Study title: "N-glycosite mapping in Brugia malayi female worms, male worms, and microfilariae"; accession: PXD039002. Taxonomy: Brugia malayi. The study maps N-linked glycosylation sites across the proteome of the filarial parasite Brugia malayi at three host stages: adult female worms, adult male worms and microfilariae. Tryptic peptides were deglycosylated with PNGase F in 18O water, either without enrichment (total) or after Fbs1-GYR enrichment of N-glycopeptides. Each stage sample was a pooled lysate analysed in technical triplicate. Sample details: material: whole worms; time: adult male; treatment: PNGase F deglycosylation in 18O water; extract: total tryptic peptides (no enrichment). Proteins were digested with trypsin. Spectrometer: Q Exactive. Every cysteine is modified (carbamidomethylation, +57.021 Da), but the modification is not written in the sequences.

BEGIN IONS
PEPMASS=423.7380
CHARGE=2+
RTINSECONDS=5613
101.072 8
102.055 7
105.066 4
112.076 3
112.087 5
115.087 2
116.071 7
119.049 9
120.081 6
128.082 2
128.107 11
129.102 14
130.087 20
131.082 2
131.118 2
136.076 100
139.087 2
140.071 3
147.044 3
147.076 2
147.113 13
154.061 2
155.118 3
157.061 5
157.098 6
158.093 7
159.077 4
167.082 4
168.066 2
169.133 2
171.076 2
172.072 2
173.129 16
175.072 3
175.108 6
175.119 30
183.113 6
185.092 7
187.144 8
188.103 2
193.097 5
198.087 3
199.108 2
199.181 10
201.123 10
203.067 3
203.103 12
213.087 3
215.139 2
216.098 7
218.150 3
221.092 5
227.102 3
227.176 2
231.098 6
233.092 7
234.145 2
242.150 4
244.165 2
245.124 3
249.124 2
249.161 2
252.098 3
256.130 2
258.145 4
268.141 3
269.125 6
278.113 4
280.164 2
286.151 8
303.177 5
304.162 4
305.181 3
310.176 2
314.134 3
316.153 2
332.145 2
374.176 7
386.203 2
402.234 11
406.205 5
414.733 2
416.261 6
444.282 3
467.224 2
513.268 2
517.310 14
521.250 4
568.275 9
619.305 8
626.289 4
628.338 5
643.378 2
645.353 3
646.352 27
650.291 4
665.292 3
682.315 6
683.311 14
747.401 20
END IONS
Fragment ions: y1 175.12, y2 303.18, y3 416.26, y4 517.31, y5 646.35, y6 747.40, b2 201.12, y1-NH3 158.09, y2-NH3 286.15, y5-H2O 628.34, b2-H2O 183.11, a2 173.13, prec-H2O++ 414.73, TET-H2O internal 314.13, TET internal 332.15, imm Q 101.07, imm E 102.06, imm R-NH3 112.09
Putative IDs:
1. VTETIQR [99%]
Elemental formula: C35H63N11O13; Monoisotopic mass: 845.4607 Da; Error: +0.9 ppm; Backbone bonds with an ion: 6 of 6; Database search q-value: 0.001; Neutral mass: 845.461 Da